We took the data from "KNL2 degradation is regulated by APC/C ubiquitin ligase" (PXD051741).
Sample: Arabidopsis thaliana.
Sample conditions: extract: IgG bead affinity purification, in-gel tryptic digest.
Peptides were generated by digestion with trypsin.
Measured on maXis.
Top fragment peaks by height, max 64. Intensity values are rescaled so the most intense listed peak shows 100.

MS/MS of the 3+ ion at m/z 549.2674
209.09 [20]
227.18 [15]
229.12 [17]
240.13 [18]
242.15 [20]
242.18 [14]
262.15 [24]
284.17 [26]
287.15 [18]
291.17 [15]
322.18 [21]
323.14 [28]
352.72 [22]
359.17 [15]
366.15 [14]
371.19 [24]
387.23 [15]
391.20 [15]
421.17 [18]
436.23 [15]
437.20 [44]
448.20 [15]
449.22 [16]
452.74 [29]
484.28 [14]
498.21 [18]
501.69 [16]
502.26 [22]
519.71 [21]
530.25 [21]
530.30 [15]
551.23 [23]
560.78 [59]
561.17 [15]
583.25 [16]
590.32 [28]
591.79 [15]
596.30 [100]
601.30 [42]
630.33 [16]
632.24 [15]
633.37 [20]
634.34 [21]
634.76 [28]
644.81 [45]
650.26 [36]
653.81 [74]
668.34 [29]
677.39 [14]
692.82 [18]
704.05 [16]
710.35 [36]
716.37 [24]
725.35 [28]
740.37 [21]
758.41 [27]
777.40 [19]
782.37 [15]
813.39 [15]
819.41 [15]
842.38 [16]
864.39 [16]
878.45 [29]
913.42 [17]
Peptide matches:
#1 EPLDASEFRPQNSR | 99%
Mods: none; Precursor error: -3.2 ppm; Bonds covered: 7 of 13; Observed mass: 1644.780 Da; Order taken from the database: E1-P2, S6-E7, F8-R9, P10-N12, S13-R14
What each peak is: b(2)-H2O 209.09, y(2) 262.15, b(4)-H2O 437.20, y(7)++ 452.74, y(9)++ 560.78, y(10)++ 596.30, y(5) 601.30, y(11)-H2O++ 644.81, y(11)++ 653.81, b(12)++ 692.82, y(12)++ 710.35, y(6)-NH3 740.37